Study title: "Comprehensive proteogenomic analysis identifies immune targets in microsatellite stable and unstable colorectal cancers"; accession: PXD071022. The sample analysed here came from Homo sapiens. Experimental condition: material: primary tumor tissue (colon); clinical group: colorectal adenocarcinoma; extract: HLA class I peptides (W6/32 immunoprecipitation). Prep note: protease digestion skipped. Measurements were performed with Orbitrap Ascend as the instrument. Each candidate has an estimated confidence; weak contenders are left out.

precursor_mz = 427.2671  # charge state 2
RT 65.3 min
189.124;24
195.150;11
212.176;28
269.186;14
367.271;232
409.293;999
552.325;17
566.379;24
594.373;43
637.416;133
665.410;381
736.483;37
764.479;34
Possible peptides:
1. GPRGLLAVA, probability 0.90
Modified residues: none
Formula: C38H68N12O10
Cleavages seen: 3 of 8
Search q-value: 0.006
Matched peaks:
189.124 y2
566.379 a6
594.373 b6
637.416 a7
665.410 b7
736.483 a8
764.479 b8